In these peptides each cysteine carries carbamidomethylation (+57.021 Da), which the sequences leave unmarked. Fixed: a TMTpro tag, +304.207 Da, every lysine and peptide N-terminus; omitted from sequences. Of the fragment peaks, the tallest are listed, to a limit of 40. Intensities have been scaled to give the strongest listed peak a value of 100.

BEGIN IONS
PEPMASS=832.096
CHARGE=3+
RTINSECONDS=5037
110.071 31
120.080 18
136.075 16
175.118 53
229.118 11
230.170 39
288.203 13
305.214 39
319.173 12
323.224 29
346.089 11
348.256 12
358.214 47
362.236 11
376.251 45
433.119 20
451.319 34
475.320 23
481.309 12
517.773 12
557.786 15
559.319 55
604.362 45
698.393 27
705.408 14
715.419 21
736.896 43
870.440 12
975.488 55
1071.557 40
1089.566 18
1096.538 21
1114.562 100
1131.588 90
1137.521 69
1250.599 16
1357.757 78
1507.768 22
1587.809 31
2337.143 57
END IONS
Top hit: AVETSDDDLIPFGDRPTVSR, 99%
Calculated mass: 2493.2672 Da
Intensity explained: 69%
Bonds covered: 13 of 19
Protein match: Roquin-1 (Rc3h1, Q4VGL6)
Protein positions: 857-876
Ions assigned: 120.08 -> immonium F | 175.12 -> y1 | 229.12 -> internal VE | 305.21 -> cleaved tag | 346.09 -> internal DDD | 348.26 -> a1 | 358.21 -> y6^2 | 376.25 -> b1 | 433.12 -> internal SDDD | 475.32 -> b2 | 517.77 -> y9^2 | 557.79 -> y10-NH3^2 | 559.32 -> y5 | 604.36 -> b3 | 698.39 -> y6-NH3 | 705.41 -> b4 | 715.42 -> y6 | 736.90 -> y13^2 | 870.44 -> y8-NH3 | 1114.56 -> y10-NH3 | 1131.59 -> y10 | 1137.52 -> b8 | 1250.60 -> b9 | 1357.76 -> y12 | 1587.81 -> y14

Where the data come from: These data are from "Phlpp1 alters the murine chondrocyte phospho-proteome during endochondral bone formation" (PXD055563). Sample origin: Mus musculus. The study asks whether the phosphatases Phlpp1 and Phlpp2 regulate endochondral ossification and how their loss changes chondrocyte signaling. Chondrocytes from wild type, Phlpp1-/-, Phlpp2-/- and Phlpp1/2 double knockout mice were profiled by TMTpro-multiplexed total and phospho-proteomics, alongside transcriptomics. The sample: material: chondrocytes; extract: total protein (unenriched); fraction: 03. Proteolysis: trypsin. What were the spectra measured on? Orbitrap Fusion Lumos.